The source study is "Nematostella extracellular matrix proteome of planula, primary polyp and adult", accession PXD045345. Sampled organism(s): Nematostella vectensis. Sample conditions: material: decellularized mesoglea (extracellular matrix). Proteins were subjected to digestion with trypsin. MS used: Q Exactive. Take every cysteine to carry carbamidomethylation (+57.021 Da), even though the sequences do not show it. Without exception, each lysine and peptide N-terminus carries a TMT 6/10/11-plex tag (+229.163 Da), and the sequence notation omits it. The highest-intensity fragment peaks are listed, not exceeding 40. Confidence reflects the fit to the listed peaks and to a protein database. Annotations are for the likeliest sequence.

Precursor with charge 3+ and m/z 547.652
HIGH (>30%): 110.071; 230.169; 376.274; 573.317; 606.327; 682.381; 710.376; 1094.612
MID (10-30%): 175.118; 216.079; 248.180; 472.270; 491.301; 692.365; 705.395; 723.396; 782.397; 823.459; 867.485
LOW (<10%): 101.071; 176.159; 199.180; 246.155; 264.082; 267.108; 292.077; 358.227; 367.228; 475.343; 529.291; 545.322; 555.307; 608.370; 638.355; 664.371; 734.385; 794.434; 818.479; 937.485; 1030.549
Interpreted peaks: 376.274 is y1, 491.301 is y2, 246.155 is y2^2+, 606.327 is y3, 705.395 is y4, 818.479 is y5, 358.227 is b1, 472.270 is b2, 573.317 is b3, 710.376 is b4, 823.459 is b5, 555.307 is b3-H2O, 692.365 is b4-H2O, 545.322 is a3, 682.381 is a4, 101.071 is imm. Q, 110.071 is imm. H, 230.169 is whole tag
Top hit: QNTHLIVN[Deamidated]DK
Chance of being right: 0.99
Modified residues: deamidation on N8
Calculated monoisotopic mass: 1639.9299 Da
Share of listed intensity explained: 73%
Taxon: Nematostella vectensis